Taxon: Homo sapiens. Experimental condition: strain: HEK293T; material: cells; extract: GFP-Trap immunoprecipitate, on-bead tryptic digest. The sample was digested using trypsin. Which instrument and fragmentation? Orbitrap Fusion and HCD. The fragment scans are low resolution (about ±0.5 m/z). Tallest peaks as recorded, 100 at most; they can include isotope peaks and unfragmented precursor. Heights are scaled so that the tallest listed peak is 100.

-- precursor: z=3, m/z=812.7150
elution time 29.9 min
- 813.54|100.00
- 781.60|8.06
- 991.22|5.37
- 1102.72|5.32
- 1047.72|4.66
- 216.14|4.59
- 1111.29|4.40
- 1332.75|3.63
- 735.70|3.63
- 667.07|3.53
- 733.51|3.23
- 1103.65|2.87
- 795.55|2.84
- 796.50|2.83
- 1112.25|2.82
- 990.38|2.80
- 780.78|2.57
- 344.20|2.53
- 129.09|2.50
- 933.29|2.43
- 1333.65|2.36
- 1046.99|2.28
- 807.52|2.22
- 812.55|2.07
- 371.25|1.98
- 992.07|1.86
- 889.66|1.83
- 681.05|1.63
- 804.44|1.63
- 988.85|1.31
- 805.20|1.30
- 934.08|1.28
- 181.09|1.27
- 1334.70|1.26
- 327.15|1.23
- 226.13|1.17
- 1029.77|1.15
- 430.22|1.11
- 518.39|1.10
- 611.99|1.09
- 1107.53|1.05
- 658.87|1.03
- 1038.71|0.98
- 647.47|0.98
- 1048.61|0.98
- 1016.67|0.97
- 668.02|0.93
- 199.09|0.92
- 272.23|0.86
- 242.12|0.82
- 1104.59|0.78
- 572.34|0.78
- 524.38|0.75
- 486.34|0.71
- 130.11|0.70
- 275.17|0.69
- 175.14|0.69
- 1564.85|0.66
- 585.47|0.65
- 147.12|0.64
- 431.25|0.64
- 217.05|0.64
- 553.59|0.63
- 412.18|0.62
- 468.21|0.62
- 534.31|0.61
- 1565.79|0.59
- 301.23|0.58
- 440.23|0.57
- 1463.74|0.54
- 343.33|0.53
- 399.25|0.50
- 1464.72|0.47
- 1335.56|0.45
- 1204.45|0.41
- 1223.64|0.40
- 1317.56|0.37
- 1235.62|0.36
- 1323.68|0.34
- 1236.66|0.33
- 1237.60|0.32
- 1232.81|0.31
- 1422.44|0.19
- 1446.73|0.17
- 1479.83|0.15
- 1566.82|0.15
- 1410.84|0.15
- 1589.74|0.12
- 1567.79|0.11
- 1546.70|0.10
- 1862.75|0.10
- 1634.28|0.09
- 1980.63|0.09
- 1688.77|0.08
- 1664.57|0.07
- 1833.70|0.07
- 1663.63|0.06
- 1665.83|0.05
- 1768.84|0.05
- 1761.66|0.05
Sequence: SQQLDSNVTMPKSEDEEGWKK - almost certain
PTMs: none; Precursor error: -1.8 ppm; Bond coverage: 15 of 20; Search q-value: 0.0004; From protein: Gem-associated protein 2 (GEMIN2, O14893); Location: 126-146; Taxon: Homo sapiens; Order not fixed by the main ion series: S1-Q2, N7-V8, S13-E16
What each peak is: y1-H2O (129.09), y1 (147.12), b2-NH3 (199.09), b2 (216.14), y2 (275.17), b3-NH3 (327.15), b3 (344.20), b4-NH3 (440.23), y4 (518.39), b5 (572.34), y5 (647.47), y11^2 (667.07), y15^2 (889.66), y16^2 (933.29), b18^2 (988.85), y17^2 (990.38), y18^2 (1046.99), y9 (1107.53), y19^2 (1111.29), y10 (1235.62), y10 isotope (1236.66), y11 (1332.75), y11 isotope (1333.65), y12-NH3 (1446.73), y12 (1463.74), y12 isotope (1464.72), y13 (1564.85), y13 isotope (1565.79)